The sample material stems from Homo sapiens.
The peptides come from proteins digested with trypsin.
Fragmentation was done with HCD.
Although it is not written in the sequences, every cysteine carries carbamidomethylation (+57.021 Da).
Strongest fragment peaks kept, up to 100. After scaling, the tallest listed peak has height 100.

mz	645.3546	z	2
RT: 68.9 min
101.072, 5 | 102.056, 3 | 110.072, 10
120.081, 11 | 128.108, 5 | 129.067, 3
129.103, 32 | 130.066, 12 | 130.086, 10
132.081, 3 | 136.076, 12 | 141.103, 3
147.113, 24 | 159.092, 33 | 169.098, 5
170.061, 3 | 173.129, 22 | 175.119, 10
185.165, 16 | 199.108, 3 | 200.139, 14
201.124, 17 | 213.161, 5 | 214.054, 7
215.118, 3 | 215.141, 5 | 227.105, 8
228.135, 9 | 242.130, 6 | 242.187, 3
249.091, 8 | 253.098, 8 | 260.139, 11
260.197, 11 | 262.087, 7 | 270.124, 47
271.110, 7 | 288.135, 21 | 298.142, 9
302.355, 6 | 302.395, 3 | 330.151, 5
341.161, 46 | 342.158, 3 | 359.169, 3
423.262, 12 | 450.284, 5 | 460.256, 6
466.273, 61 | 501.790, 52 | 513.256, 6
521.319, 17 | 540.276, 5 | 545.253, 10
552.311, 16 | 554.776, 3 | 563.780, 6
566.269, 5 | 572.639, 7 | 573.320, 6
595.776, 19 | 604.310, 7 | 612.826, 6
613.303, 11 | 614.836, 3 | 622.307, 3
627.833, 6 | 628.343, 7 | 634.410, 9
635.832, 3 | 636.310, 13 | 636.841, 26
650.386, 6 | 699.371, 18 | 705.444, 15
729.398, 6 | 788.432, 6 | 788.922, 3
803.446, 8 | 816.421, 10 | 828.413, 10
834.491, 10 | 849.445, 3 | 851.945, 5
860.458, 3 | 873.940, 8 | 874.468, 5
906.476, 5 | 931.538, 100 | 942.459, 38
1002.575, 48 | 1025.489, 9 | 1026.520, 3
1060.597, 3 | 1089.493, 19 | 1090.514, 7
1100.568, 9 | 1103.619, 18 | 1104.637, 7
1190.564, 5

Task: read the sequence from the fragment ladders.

Precursor (2+) at m/z 645.3546: neutral mass 1288.695 Da.

Take water plus a proton (19.018) as the start and read the y series from the C-terminus:
y1 147.113: +128.095 = K
y3 450.284: +303.171 = a gap that fits F + R (order open)
y4 521.319: +71.035 = A
y5 634.410: +113.091 = L/I
y6 705.444: +71.034 = A
y7 834.491: +129.047 = E
y8 931.538: +97.047 = P
y9 1002.575: +71.037 = A
y10 1103.619: +101.044 = T
Last y -> MH+ (whole peptide): 186.08 = W

b ladder as read from the N-terminus, with a proton (1.007) as the base:
b2 288.135: +287.128 = a gap that fits M + R, or T + W (order open)
b3 359.169: +71.034 = A

Partial sequence: WTAPEALA[303.171]K. Mass does not tell L from I, so L stands for either.

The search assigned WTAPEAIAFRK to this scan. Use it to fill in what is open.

303.171 Da is FR, whose residues add up to 303.170.
Calculated mass 1288.693 Da; observed 1288.695 Da.

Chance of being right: 99%
Explained peaks: [(147.11, "y1"), (450.28, "y3"), (521.32, "y4"), (634.41, "y5"), (705.44, "y6"), (834.49, "y7"), (931.54, "y8"), (466.27, "y8++"), (1002.58, "y9"), (501.79, "y9++"), (1103.62, "y10"), (552.31, "y10++"), (288.14, "b2"), (359.17, "b3"), (129.10, "y1-H2O"), (130.09, "y1-NH3"), (270.12, "b2-H2O"), (341.16, "b3-H2O"), (563.78, "b10-NH3++"), (260.14, "a2"), (636.84, "precursor-NH3++"), (141.10, "internal AP-CO"), (169.10, "internal AP"), (199.11, "internal PE-CO"), (227.11, "internal PE"), (298.14, "internal APE"), (102.06, "imm(E)"), (120.08, "imm(F)"), (159.09, "imm(W)")]